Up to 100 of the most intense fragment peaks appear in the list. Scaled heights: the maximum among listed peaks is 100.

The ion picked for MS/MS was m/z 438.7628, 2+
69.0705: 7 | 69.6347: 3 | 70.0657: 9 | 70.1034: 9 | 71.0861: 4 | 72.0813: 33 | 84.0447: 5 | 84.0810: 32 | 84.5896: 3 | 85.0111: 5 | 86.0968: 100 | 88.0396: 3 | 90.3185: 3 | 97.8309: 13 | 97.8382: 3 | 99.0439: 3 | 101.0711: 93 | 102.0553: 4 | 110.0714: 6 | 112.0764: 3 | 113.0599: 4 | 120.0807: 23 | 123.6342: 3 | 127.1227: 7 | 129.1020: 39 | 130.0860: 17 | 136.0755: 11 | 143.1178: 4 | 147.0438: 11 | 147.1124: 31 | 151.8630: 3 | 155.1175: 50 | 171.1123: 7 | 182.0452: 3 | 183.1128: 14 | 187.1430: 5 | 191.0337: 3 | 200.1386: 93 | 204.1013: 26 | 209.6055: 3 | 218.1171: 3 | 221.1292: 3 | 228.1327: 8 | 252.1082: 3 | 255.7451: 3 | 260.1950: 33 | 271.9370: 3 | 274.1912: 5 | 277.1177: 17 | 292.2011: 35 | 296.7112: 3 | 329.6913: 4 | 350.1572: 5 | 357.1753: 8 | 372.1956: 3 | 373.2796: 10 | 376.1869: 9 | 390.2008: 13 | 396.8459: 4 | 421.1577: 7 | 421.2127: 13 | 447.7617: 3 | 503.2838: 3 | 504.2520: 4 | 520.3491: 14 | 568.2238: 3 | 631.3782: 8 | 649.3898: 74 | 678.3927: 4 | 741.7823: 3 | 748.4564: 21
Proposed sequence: [Carbamidomethyl]-AVEFLLK
P(correct): 0.85
Competing matches: -
Formula: C42H69N9O11
Theoretical neutral mass: 875.5117 Da
Precursor mass error: -0.7 ppm
Backbone bonds with an ion: 6 of 6
Precursor neutral mass: 875.511 Da
Peak annotations:
mz,ion
86.0968,Imm-L/I
200.1386,a2
101.0711,a1
649.3898,y5
129.1020,y1-H2O
260.1950,y2
72.0813,Imm-V
84.0810,Imm-K-NH3
147.1124,y1
120.0807,Imm-F
748.4564,y6
277.1177,internal-EF
130.0860,y1-NH3
520.3491,y4
390.2008,internal-EFL
373.2796,y3
376.1869,internal-VEF
357.1753,b3
631.3782,y5-H2O
228.1327,b2
84.0447,Imm-E-H2O
102.0553,Imm-E
503.2838,internal-EFLL

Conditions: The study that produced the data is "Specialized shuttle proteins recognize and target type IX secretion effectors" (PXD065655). The sample was taken from Flavobacterium johnsoniae. The sample: strain: CJ1827 (streptomycin-resistant derivative of ATCC 17061); material: cell lysate; medium: Casitone Yeast Extract (CYE); extract: anti-GFP co-immunoprecipitation after DSSO cross-linking. The peptides result from digestion with trypsin. Measurements were performed with Q Exactive Plus as the instrument. Charge deconvolution was applied to those fragments whose charge was readable.